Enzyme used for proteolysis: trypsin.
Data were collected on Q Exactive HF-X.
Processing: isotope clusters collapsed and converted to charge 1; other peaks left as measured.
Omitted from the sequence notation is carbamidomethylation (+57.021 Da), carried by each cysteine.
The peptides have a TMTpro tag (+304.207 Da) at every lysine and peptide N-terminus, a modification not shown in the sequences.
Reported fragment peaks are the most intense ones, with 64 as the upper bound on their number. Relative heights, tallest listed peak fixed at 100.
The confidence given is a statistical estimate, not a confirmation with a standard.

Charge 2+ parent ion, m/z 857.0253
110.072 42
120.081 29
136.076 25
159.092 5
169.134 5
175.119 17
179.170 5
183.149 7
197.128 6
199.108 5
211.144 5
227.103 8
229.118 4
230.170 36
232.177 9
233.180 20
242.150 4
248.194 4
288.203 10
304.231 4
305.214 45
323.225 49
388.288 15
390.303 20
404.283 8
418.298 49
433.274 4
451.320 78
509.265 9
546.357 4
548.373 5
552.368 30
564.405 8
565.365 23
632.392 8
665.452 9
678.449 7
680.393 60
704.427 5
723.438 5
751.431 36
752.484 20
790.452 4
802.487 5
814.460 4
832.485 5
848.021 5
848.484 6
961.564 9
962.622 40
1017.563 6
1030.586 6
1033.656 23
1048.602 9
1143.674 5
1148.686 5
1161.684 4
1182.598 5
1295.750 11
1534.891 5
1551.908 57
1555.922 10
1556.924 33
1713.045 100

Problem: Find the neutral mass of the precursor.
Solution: With 1.00728 as the proton mass, (m/z − 1.00728) × 2 = 1712.036 Da.

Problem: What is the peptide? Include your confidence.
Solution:
1. LFDAPLSITK (confident, 99%)

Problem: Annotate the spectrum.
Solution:
451.320 → y1
552.368 → y2
665.452 → y3
752.484 → y4
962.622 → y6
1033.656 → y7
1148.686 → y8
1295.750 → y9
418.298 → b1
565.365 → b2
680.393 → b3
751.431 → b4
848.484 → b5
961.564 → b6
1048.602 → b7
1161.684 → b8
1030.586 → b7-H2O
1143.674 → b8-H2O
390.303 → a1
723.438 → a4
848.021 → prec-H2O++
1713.045 → prec
183.149 → int(PL-CO)
211.144 → int(PL)
120.081 → immonium F
305.214 → whole tag

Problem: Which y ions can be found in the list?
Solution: y1, y2, y3, y4, y6, y7, y8 and y9.

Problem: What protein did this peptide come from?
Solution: WASH complex subunit 1 (WASHC1, A0A9F2PMF0), residues 211 to 220.

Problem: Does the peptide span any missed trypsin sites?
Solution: No missed sites.

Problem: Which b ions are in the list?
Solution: b1, b2, b3, b4, b5, b6, b7 and b8.